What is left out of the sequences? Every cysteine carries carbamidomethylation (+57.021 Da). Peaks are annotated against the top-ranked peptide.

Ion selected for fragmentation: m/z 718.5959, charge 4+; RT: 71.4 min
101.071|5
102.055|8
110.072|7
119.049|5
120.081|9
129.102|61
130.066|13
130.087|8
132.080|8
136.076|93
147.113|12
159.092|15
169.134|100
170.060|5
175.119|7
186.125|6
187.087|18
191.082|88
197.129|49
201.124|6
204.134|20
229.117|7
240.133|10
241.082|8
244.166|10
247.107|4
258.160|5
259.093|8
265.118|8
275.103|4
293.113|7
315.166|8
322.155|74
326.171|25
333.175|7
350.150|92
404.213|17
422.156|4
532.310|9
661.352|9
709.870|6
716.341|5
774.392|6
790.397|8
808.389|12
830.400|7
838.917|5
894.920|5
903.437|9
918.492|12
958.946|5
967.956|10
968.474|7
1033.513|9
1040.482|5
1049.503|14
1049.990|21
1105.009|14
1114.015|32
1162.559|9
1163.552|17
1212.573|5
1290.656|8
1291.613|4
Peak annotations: 147.11 -> y1 +K, 204.13 -> y2 +G, 333.18 -> y3 +E, 404.21 -> y4 +A, 532.31 -> y5 +K, 661.35 -> y6 +E, 790.40 -> y7 +E, 918.49 -> y8 +K, 1033.51 -> y9 +D, 1162.56 -> y10 +E, 1290.66 -> y11 +K, 709.87 -> y12 2+ +K, 838.92 -> y14 2+ +EE, 903.44 -> y15 2+ +E, 967.96 -> y16 2+ +E, 1049.50 -> y17 2+ +Y, 1114.02 -> y18 2+ +E, 1163.55 -> y19 2+ +V, 808.39 -> y20 3+ +P, 350.15 -> b2 +YW, 774.39 -> b6, 129.10 -> y1-H2O, 130.09 -> y1-NH3, 186.13 -> y2-H2O, 315.17 -> y3-H2O, 830.40 -> y14-NH3 2+, 894.92 -> y15-NH3 2+, 958.95 -> y16-H2O 2+, 1040.48 -> y17-H2O 2+, 1105.01 -> y18-H2O 2+, 322.16 -> a2, 169.13 -> internal-VP-CO, 197.13 -> internal-VP, 201.12 -> internal-VE-CO, 229.12 -> internal-VE, 241.08 -> internal-EE-H2O, 259.09 -> internal-EE, 265.12 -> internal-EY-CO, 275.10 -> internal-EY-H2O, 293.11 -> internal-EY, 326.17 -> internal-PVE, 422.16 -> internal-EYE, 102.06 -> imm. E, 136.08 -> imm. Y, 159.09 -> imm. W
Likeliest peptide: YWVPVEYEEEEKKEDKEEKAEGK, probability 0.99
Calculated mass: 2870.3498 Da; Explained intensity: 78%; Cleavages seen: 20 of 22; Source protein: Protein flightless-1 homolog (FLII, Q13045); Position in protein: 940-962; Protein's organism: Homo sapiens; Measured neutral mass: 2870.354 Da

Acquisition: Species: Homo sapiens. Sample conditions: material: peripheral blood mononuclear cells; treatment: inflammatory stimulation; extract: cytoplasmic protein fraction; method: Q Exactive, shotgun LC-MS/MS. The digesting enzyme was trypsin. These are HCD spectra.